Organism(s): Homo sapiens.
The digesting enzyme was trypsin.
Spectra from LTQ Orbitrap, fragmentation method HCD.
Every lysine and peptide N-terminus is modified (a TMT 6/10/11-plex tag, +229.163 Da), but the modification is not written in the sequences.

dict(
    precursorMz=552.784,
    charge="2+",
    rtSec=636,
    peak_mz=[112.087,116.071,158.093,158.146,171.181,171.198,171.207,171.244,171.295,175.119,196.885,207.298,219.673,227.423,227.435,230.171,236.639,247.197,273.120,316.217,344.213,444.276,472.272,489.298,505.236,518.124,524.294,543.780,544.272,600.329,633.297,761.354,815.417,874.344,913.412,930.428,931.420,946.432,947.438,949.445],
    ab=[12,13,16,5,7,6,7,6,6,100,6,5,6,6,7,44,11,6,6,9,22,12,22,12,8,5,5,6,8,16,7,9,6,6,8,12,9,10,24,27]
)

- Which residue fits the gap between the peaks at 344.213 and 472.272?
  The peaks are 128.059 apart, matching glutamine (Q) with residue mass 128.059.

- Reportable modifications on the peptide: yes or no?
  No modification to report.

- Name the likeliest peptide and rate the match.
  NQQTNDR (95%)

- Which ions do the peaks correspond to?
  112.087 -> R-NH3 immonium | 158.093 -> y1-NH3 | 175.119 -> y1 | 230.171 -> tag ion | 273.120 -> y2-NH3 | 316.217 -> a1 | 344.213 -> b1 | 444.276 -> a2 | 472.272 -> b2 | 505.236 -> y4 | 543.780 -> parent-H2O++ | 544.272 -> parent-NH3++ | 600.329 -> b3 | 633.297 -> y5 | 761.354 -> y6 | 815.417 -> b5

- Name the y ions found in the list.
  y1, y4, y5 and y6.